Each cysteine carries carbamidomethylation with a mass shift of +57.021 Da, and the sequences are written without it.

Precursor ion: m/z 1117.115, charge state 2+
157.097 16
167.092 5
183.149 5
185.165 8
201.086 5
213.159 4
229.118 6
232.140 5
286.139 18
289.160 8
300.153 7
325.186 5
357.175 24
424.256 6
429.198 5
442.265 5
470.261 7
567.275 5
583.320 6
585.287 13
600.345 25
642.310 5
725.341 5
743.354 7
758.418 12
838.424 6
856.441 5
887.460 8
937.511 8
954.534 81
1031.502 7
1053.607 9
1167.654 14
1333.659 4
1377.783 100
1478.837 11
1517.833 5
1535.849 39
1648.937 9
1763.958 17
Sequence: unassigned
Neutral mass: 2232.215 Da

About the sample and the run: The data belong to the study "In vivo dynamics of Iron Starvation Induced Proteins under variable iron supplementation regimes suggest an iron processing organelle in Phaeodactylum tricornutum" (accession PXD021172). The sample comes from Phaeodactylum tricornutum. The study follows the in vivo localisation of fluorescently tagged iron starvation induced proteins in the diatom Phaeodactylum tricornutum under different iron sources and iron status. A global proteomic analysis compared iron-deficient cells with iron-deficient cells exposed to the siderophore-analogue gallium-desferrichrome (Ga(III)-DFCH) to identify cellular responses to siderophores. Sample details: material: cells. The peptides come from proteins digested with trypsin. Data acquired on Q Exactive Plus.